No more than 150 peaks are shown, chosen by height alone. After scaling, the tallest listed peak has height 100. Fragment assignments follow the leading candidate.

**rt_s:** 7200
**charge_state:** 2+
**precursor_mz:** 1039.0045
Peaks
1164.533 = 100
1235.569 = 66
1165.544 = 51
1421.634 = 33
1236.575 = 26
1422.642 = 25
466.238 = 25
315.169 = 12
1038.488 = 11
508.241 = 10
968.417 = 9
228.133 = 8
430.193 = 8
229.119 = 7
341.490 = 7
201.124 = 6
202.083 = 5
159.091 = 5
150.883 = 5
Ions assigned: y4 466.238 | y9 968.417 | y11 +PV 1164.533 | y12 +A 1235.569 | y13 +W 1421.634 | b2 +IS 201.124 | b3 +N 315.169 | SN internal 202.083 | NL internal 228.133 | LD internal 229.119 | SNLD internal 430.193 | imm. W 159.091 | y11 13C 1165.544 | y12 13C 1236.575 | y13 13C 1422.642
Assignment: ISNLDLWAPVADSNDYGAR
Match confidence: very likely, 90%
Molecular formula: C91H137N25O31; Calculated monoisotopic mass: 2075.9912 Da; Precursor mass error: +1.5 ppm; Intensity explained: 92%; Bond coverage: 7 of 18; From protein: Uncharacterized protein (THAPSDRAFT_22117, B8C148); Position in protein: 75-93; Observed mass: 2075.994 Da

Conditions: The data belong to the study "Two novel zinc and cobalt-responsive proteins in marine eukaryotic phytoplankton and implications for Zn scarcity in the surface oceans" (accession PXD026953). Conditions of this sample: organism: Thalassiosira pseudonana; strain: CCMP1335; material: whole cells; treatment: cobalt added (no zinc); time: log phase; medium: EDTA-buffered trace metal seawater medium. Proteolysis: trypsin. Acquisition instrument: Q Exactive.